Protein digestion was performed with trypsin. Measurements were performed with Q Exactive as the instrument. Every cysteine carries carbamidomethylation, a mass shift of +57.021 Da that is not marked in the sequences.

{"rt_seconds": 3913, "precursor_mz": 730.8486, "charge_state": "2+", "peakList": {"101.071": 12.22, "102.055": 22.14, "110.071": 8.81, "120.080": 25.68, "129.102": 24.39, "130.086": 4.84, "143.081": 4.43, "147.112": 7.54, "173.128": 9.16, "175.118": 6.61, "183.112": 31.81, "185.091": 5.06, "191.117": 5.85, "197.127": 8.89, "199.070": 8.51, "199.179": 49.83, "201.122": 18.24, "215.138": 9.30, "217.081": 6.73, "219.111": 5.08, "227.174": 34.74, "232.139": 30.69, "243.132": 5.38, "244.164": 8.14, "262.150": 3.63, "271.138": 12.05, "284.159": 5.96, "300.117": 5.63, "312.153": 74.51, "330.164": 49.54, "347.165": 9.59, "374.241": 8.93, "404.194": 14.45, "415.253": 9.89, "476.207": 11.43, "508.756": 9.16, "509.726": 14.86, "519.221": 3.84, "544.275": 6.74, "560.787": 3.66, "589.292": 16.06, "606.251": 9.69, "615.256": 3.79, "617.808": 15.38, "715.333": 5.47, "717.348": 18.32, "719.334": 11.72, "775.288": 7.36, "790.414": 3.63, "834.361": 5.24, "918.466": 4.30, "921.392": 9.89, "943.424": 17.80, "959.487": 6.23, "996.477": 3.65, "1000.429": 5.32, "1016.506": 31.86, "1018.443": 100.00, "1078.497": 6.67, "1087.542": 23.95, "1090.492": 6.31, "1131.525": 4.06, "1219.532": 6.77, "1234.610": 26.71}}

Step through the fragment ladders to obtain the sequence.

Neutral precursor mass: 1459.683 Da, from m/z 730.8486 at charge 2+.

The y ladder begins at 19.018 (water plus a proton) and is read from the C-terminus:
y1 147.112: +128.094 = K
y2 244.164: +97.052 = P
y3 404.194: +160.030 = C(+57.02)
y4 519.221: +115.027 = D
y5 606.251: +87.030 = S
y6 719.334: +113.083 = L/I
y7 834.361: +115.027 = D
y8 921.392: +87.031 = S
y9 1018.443: +97.051 = P
y10 1131.525: +113.082 = L/I
Last y -> MH+ (whole peptide): 329.16 = an unread stretch

The b series is read from the N-terminus and starts from a proton (1.007):
b2 201.122: +200.115 = a gap that may be L/I + S, or T + V (this step gives no order)
b3 330.164: +129.042 = E

What the steps support is [gap 200.115]ELPSDLSDCPK; they leave the rest open. L is written for L/I.

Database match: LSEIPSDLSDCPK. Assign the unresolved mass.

The gap of 200.115 is LS, calculated 200.116.
Whole peptide: calculated 1459.686 Da, measured 1459.683.

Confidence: very high, 99%
Ion assignments: imm(E) = 102.055; y1-H2O = 129.102; y1-NH3 = 130.086; y1 = 147.112; a2 = 173.128; b2-H2O = 183.112; PS internal = 185.091; SE-H2O internal = 199.070; b2 = 201.122; EI-CO internal = 215.138; SE internal = 217.081; EI internal = 243.132; y2 = 244.164; PSD internal = 300.117; b3-H2O = 312.153; b3 = 330.164; y3 = 404.194; y9^2 = 509.726; y4 = 519.221; y5 = 606.251; PSDLSD internal = 615.256; y6 = 719.334; y7 = 834.361; y8 = 921.392; y9-H2O = 1000.429; y9 = 1018.443; y10 = 1131.525